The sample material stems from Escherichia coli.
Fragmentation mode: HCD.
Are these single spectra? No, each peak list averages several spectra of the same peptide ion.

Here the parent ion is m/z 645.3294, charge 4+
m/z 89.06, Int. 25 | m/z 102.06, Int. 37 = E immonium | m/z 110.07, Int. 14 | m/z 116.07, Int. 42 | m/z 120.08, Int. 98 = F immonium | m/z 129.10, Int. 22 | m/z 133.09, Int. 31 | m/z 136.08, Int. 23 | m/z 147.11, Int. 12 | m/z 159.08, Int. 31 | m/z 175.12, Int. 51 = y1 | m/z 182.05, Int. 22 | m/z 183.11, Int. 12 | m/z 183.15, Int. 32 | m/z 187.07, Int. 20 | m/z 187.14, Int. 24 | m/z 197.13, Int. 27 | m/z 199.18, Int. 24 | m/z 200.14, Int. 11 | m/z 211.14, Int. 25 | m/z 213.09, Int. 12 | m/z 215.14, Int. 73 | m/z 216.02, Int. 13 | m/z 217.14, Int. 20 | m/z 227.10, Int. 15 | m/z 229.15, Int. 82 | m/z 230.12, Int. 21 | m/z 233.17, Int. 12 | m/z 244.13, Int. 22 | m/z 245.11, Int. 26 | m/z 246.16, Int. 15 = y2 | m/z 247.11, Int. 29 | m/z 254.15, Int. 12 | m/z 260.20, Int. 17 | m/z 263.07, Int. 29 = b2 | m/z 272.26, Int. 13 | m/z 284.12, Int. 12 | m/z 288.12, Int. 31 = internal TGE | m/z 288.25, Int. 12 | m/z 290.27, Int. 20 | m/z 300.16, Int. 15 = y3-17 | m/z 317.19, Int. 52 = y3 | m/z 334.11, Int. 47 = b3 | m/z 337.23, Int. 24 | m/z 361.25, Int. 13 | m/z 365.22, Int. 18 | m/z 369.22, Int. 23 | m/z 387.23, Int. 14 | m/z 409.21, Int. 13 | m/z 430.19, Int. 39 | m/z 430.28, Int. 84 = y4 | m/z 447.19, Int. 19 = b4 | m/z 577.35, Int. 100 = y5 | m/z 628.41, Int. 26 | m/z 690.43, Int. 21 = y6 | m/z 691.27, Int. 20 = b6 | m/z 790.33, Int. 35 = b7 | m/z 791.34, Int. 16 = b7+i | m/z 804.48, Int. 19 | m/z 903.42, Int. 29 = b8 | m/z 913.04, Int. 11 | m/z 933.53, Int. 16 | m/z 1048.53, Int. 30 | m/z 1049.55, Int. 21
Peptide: DM[+15.9949]ALEDVLIITGELDEN[+0.9840]LFLAAR
Confidence: high, 99%
Modified residues: oxidation on M2 and deamidation on N17
Theoretical neutral mass: 2577.2884 Da
Bonds covered: 12 of 22
Protein's organism: Escherichia coli
Order taken from the database: D1-M2, E5-D6, I9-N17